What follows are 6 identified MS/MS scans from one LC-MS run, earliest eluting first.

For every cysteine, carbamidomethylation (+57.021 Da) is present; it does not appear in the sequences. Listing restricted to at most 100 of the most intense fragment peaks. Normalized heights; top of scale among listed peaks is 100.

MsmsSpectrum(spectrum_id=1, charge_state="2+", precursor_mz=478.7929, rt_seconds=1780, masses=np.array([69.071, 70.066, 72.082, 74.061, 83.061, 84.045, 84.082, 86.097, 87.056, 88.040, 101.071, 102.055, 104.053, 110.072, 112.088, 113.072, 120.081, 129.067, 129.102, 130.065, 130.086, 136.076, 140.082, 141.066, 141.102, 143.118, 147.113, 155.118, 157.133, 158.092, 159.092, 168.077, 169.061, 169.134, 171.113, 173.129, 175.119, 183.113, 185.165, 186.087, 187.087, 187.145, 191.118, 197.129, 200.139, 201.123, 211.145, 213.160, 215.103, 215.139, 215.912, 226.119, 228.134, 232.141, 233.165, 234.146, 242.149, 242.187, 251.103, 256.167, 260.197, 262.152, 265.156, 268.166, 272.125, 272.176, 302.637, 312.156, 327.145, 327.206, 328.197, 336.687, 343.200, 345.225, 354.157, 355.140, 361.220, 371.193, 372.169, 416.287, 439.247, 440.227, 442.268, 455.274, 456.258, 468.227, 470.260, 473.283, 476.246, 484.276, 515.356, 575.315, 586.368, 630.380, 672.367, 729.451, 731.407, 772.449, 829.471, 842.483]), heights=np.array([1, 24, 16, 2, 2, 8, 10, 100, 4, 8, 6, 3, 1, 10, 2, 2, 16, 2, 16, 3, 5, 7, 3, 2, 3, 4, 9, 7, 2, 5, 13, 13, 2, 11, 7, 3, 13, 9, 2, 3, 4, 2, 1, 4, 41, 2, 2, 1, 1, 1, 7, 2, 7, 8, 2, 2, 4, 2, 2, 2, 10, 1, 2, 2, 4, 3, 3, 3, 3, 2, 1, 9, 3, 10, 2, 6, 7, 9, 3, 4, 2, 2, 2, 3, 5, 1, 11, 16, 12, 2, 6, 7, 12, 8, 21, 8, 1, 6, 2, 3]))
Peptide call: NLVDVGVIK
Estimated probability: 0.99
Molecular formula: C43H77N11O13
Precursor neutral mass: 955.571 Da
Assigned peaks: 72.082 = immonium V, 84.082 = immonium K-NH3, 86.097 = immonium L/I, 87.056 = a1, 88.040 = immonium D, 129.102 = y1-H2O, 130.086 = y1-NH3, 147.113 = y1, 200.139 = a2, 228.134 = b2, 242.187 = y2-H2O, 256.167 = internal VGV, 260.197 = y2, 272.125 = internal DVG, 327.206 = b3, 371.193 = internal VDVG, 416.287 = y4, 515.356 = y5, 630.380 = y6, 729.451 = y7
Another precursor seems to contribute: QGWIQLGR (2+, m/z 479.27): 175.119 = y1, 186.087 = b2, 232.141 = y2, 345.225 = y3, 372.169 = b3, 473.283 = y4, 586.368 = y5, 772.449 = y6, 829.471 = y7

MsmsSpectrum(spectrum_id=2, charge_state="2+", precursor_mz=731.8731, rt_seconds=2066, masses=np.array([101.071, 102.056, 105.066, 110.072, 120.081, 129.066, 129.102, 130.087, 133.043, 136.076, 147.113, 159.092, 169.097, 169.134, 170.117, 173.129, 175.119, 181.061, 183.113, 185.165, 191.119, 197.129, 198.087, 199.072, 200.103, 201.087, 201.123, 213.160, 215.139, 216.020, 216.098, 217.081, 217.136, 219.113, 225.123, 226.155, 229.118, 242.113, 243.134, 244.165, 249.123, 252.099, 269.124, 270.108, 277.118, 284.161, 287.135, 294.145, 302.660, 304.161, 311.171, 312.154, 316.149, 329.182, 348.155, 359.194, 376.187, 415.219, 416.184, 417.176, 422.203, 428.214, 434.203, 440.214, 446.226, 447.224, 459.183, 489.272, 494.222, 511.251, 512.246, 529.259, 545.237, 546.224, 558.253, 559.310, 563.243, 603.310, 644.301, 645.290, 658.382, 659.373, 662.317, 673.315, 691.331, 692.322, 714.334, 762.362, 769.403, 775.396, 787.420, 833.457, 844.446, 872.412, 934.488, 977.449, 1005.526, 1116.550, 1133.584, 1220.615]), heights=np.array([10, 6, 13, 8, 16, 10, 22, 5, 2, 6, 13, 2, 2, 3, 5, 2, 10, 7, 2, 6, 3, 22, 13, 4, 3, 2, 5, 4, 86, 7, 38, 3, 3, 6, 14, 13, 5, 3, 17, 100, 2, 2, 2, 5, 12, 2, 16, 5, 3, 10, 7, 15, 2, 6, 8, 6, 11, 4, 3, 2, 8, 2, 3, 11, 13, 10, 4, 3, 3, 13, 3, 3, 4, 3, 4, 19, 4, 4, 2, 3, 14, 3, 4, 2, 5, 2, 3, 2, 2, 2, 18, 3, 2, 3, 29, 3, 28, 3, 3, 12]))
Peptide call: EISQAFEVLSDPK
Estimated probability: 0.99
Molecular formula: C65H103N15O23
Precursor neutral mass: 1461.732 Da
Assigned peaks: 101.071 = immonium Q, 102.056 = a1, 120.081 = immonium F, 129.102 = y1-H2O, 130.087 = y1-NH3, 147.113 = y1, 173.129 = internal IS-CO, 183.113 = internal IS-H2O, 185.165 = internal VL-CO, 191.119 = internal AF-CO, 198.087 = internal SQ-H2O, 200.103 = internal QA, 201.123 = internal IS, 213.160 = internal VL, 215.139 = a2, 216.098 = internal SQ, 219.113 = internal AF, 225.123 = b2-H2O, 226.155 = y2-H2O, 229.118 = internal EV, 243.134 = b2, 244.165 = y2, 249.123 = internal FE-CO, 269.124 = internal SQA-H2O, 277.118 = internal FE, 287.135 = internal SQA, 311.171 = internal ISQ-H2O, 312.154 = b3-H2O, 316.149 = internal LSD, 329.182 = internal ISQ, 348.155 = internal AFE, 359.194 = y3, 376.187 = internal FEV, 415.219 = internal VLSD, 428.214 = y4-H2O, 434.203 = internal SQAF, 440.214 = b4-H2O, 446.226 = y4, 447.224 = internal AFEV, 489.272 = internal FEVL, 511.251 = b5-H2O, 529.259 = b5, 559.310 = y5, 658.382 = y6, 769.403 = y7-H2O, 787.420 = y7, 934.488 = y8, 1005.526 = y9, 1116.550 = y10-NH3, 1133.584 = y10, 1220.615 = y11

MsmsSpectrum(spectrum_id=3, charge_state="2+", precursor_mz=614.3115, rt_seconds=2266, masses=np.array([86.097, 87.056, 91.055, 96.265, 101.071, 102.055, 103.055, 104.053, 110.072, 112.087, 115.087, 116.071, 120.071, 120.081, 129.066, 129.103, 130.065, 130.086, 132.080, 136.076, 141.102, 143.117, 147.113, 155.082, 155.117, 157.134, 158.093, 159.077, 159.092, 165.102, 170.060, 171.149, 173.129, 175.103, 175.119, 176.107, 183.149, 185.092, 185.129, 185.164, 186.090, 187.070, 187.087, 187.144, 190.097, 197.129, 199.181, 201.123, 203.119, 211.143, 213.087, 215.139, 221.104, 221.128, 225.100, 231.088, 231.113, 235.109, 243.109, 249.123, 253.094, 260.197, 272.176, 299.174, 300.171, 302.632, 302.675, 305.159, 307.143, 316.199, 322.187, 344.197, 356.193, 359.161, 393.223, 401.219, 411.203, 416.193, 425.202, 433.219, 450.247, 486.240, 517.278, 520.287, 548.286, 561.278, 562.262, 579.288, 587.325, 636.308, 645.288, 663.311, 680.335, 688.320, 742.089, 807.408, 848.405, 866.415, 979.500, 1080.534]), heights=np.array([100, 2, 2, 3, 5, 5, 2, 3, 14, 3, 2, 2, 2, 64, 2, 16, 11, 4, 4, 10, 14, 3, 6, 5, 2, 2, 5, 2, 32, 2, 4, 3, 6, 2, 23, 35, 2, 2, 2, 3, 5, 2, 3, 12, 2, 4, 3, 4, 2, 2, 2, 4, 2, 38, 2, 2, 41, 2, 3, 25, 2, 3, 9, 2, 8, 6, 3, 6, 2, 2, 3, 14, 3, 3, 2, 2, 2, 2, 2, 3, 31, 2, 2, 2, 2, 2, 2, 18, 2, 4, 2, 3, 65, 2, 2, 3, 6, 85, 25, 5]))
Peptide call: FTIWTEGAFR
Estimated probability: 0.99
Molecular formula: C59H82N14O15
Precursor neutral mass: 1226.608 Da
Assigned peaks: 86.097 = immonium L/I, 101.071 = internal GA-CO, 102.055 = immonium E, 112.087 = immonium R-NH3, 120.081 = immonium F, 129.066 = internal GA, 158.093 = y1-NH3, 159.077 = internal EG-CO, 159.092 = immonium W, 175.119 = y1, 187.070 = internal EG, 187.144 = internal TI-CO, 197.129 = internal TI-H2O, 215.139 = internal TI, 221.128 = a2, 231.113 = b2-H2O, 249.123 = b2, 272.176 = internal IW-CO, 300.171 = internal IW, 305.159 = y2-NH3, 322.187 = y2, 344.197 = b3-H2O, 393.223 = y3, 401.219 = internal TIW, 425.202 = y7-NH3²⁺, 433.219 = y4-NH3, 450.247 = y4, 548.286 = b4, 561.278 = y5-H2O, 562.262 = y5-NH3, 579.288 = y5, 663.311 = y6-NH3, 680.335 = y6, 848.405 = y7-H2O, 866.415 = y7, 979.500 = y8

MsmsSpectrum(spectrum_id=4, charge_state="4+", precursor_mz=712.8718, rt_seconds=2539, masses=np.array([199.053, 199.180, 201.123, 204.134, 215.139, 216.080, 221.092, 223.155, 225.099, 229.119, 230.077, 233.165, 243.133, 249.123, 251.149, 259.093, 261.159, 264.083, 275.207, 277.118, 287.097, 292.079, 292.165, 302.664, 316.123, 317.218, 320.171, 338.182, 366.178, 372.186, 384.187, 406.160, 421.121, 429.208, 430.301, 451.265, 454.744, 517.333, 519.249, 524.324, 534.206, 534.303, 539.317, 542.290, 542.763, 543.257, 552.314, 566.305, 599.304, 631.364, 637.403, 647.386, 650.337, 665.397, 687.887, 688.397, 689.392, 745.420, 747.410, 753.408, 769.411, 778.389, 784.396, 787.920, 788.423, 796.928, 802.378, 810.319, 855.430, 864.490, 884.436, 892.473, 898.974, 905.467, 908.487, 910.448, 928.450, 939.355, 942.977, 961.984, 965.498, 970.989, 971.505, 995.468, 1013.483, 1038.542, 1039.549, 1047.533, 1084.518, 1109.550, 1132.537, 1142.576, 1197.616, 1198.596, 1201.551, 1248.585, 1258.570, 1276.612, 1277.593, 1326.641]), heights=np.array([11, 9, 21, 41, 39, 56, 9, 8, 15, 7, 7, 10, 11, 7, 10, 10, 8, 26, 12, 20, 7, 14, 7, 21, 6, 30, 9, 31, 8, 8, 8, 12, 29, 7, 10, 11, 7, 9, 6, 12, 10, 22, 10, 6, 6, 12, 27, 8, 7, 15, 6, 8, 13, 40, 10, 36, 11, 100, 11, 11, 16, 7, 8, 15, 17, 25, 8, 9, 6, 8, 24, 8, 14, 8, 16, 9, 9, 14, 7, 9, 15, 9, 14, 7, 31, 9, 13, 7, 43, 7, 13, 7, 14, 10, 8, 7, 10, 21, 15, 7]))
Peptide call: TIISHIPDDRLIMSFGSGYGGNSLLGK
Estimated probability: 0.99
Molecular formula: C126H202N34O39S
Precursor neutral mass: 2847.458 Da
Assigned peaks: 204.134 = y2, 215.139 = b2, 316.123 = internal GGNS, 317.218 = y3, 320.171 = internal ISH-H2O, 338.182 = internal ISH, 372.186 = internal GNSL, 430.301 = y4, 451.265 = internal IISH, 454.744 = y9²⁺, 517.333 = y5, 534.303 = b5-H2O, 552.314 = b5, 637.403 = a6, 647.386 = b6-H2O, 665.397 = b6, 687.887 = b12²⁺, 688.397 = y7, 745.420 = y8, 753.408 = b13²⁺, 787.920 = b14-H2O²⁺, 788.423 = b14-NH3²⁺, 796.928 = b14²⁺, 898.974 = b16²⁺, 908.487 = y9, 961.984 = b18-H2O²⁺, 965.498 = y10, 970.989 = b18²⁺, 1109.550 = y12, 1326.641 = y14-NH3

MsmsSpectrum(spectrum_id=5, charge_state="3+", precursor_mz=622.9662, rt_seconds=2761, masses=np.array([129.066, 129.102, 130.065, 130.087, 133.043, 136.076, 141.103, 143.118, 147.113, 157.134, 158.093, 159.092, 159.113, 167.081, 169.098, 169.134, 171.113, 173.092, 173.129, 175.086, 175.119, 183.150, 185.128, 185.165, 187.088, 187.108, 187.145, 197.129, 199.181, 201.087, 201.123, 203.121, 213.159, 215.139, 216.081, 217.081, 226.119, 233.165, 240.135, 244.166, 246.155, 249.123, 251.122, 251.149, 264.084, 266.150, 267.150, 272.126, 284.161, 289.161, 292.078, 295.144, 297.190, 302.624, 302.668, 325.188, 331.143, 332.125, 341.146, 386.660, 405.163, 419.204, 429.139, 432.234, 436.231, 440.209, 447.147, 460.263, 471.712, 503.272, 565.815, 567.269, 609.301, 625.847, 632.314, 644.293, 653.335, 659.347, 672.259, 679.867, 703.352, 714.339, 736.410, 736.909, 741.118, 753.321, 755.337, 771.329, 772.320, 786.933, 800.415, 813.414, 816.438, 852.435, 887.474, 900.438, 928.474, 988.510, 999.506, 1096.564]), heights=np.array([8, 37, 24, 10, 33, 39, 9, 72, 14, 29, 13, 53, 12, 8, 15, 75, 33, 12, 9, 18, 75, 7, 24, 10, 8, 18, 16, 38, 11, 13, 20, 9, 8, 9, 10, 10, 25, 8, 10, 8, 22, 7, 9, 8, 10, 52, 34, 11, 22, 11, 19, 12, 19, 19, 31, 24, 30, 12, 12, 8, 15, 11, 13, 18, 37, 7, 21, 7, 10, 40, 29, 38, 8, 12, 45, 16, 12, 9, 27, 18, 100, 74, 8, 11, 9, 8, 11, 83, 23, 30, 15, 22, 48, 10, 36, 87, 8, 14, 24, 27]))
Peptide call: W(ox)EDPAGVPVSVFMFGGR
Estimated probability: 0.98
Molecular formula: C86H123N21O24S
Precursor neutral mass: 1865.877 Da
Assigned peaks: 158.093 = y1-NH3, 159.092 = immonium W, 175.086 = a1, 175.119 = y1, 226.119 = internal PAG, 266.150 = internal PVS-H2O, 284.161 = internal PVS, 289.161 = y3, 325.188 = internal PAGV, 332.125 = b2, 341.146 = internal DPAG, 419.204 = y4-NH3, 429.139 = b3-H2O, 436.231 = y4, 447.147 = b3, 567.269 = y5, 653.335 = y13-H2O²⁺, 672.259 = b6, 714.339 = y6, 753.321 = b7-H2O, 771.329 = b7, 813.414 = y7, 900.438 = y8, 999.506 = y9, 1096.564 = y10

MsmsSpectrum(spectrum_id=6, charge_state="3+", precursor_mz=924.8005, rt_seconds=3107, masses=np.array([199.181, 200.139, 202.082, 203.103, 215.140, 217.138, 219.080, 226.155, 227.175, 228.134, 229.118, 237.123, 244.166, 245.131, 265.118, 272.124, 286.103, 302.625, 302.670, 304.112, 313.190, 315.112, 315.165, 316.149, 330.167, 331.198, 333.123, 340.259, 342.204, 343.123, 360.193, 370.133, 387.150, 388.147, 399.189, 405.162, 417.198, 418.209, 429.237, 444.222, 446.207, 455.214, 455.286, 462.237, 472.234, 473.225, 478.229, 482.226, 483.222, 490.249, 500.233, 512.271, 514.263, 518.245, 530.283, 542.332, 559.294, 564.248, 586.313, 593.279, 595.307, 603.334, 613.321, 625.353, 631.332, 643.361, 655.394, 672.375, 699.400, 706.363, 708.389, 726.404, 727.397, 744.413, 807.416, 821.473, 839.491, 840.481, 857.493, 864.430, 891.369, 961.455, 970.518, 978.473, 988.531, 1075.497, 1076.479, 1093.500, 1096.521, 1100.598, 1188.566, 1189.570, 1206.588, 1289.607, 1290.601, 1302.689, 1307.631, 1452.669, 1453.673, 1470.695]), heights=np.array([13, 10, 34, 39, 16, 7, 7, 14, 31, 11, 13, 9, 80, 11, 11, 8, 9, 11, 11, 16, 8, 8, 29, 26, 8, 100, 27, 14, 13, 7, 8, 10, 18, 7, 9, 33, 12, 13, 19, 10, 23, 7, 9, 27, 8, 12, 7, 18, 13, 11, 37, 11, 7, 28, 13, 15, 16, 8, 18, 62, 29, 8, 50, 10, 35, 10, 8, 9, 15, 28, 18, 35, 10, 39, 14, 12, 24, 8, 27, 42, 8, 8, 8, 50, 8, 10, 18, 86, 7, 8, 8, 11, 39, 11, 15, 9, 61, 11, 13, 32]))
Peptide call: TTSDLLLLMSNLYTLDNGTIMMSPK
Estimated probability: 0.99
Molecular formula: C120H202N28O40S3
Precursor neutral mass: 2771.380 Da
Assigned peaks: 199.181 = internal LL-CO, 200.139 = internal NL-CO, 202.082 = internal SN, 203.103 = b2, 215.140 = internal TL, 217.138 = internal LM-CO, 219.080 = internal MS, 226.155 = y2-H2O, 227.175 = internal LL, 228.134 = internal NL, 229.118 = internal DL, 237.123 = internal YT-CO, 244.166 = y2, 245.131 = internal LM, 265.118 = internal YT, 272.124 = b3-H2O, 286.103 = internal TSD-H2O, 304.112 = internal TSD, 313.190 = y3-H2O, 315.112 = internal MSN-H2O, 315.165 = internal SNL, 316.149 = internal SDL, 330.167 = internal TLD, 331.198 = y3, 333.123 = internal MSN, 340.259 = internal LLL, 342.204 = internal DLL, 387.150 = b4-H2O, 388.147 = internal DNGT, 405.162 = b4, 417.198 = internal TSDL, 429.237 = internal SDLL, 444.222 = y4-H2O, 446.207 = internal LMSN, 455.286 = internal DLLL, 462.237 = y4, 478.229 = internal SNLY, 490.249 = a5, 500.233 = b5-H2O, 518.245 = b5, 593.279 = y5, 603.334 = a6, 613.321 = b6-H2O, 631.332 = b6, 706.363 = y6, 726.404 = b7-H2O, 744.413 = b7, 807.416 = y7, 839.491 = b8-H2O, 857.493 = b8, 864.430 = y8, 961.455 = y9-NH3, 970.518 = b9-H2O, 978.473 = y9, 988.531 = b9, 1075.497 = y10-H2O, 1076.479 = y10-NH3, 1093.500 = y10, 1188.566 = y11-H2O, 1189.570 = y11-H2O isotope, 1206.588 = y11, 1290.601 = y12-NH3, 1302.689 = b12, 1307.631 = y12, 1453.673 = y13-NH3, 1470.695 = y13

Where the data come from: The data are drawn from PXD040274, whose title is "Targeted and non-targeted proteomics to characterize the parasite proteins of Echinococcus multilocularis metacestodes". Sample: Echinococcus multilocularis. Recorded for this sample: material: metacestode vesicle tissue; method: nanoLC C18, Q Exactive, data-dependent label-free. The proteins were cleaved with trypsin. The peptide ions were fragmented by HCD.